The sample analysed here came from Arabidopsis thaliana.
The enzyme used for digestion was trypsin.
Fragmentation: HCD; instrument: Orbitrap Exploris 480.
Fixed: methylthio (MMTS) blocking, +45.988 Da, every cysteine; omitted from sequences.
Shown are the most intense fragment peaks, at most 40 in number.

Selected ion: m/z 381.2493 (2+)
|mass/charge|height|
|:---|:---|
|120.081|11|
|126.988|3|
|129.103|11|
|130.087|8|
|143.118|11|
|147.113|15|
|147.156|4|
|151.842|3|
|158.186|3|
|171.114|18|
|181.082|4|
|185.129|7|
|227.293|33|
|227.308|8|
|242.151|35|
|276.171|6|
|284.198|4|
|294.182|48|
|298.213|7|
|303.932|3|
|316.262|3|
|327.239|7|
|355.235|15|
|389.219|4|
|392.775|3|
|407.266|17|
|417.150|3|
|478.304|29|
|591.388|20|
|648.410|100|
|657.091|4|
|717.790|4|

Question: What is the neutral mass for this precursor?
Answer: First m/z − 1.00728, then × 2: 760.484 Da.

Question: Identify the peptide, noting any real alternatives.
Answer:
1. LGLALFK	almost certain, 99%

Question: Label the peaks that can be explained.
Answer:
mz,ion
120.081,imm. F
129.103,y1-H2O
130.087,y1-NH3
143.118,a2
147.113,y1
171.114,b2
185.129,internal LA
242.151,internal GLA
276.171,y2-H2O
284.198,b3
294.182,y2
298.213,internal LAL
327.239,a4
355.235,b4
407.266,y3
478.304,y4
591.388,y5
648.410,y6

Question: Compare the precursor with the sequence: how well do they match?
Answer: Compared with the calculated m/z (381.2496), the error amounts to -0.9 ppm.